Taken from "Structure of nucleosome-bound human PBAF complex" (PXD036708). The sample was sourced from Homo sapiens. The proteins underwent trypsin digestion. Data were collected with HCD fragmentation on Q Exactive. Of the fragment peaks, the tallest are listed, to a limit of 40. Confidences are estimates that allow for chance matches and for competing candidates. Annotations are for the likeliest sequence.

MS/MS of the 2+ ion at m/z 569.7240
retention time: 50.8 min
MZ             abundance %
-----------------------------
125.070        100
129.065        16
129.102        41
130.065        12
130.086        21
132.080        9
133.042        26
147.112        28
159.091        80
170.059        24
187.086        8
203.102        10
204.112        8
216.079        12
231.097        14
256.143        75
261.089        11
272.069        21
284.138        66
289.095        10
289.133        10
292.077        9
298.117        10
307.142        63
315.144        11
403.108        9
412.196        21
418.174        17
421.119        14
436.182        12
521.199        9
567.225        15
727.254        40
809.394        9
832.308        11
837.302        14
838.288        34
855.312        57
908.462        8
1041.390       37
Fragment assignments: y1 +K = 147.112 | y2 +C[+57.0215] = 307.142 | y3 +E = 436.182 | y4 +M = 567.225 | y5 +C[+57.0215] = 727.254 | y6 +Q = 855.312 | y7 +W = 1041.390 | y7^2 = 521.199 | b2 +PW = 284.138 | b3 +Q = 412.196 | b6 +C[+57.0215]ME = 832.308 | y1-H2O = 129.102 | y1-NH3 = 130.086 | y2-H2O = 289.133 | y3-H2O = 418.174 | y6-H2O = 837.302 | y6-NH3 = 838.288 | a2 = 256.143 | internal ME = 261.089 | internal QC[+57.0215] = 289.095 | internal C[+57.0215]M = 292.077 | internal WQ = 315.144 | internal C[+57.0215]ME-H2O = 403.108 | internal C[+57.0215]ME = 421.119 | C(cam) immonium = 133.042 | W immonium = 159.091
Best hit: PWQC[+57.0215]MEC[+57.0215]K, 99%
Mods: carbamidomethylation on C4 and carbamidomethylation on C7
Elemental formula: C47H71N13O14S3
Calculated monoisotopic mass: 1137.4406 Da
Intensity explained: 74%
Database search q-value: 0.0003
Protein match: PHD finger protein 10 (PHF10, Q8WUB8)
Protein positions: 427-434
Observed mass: 1137.433 Da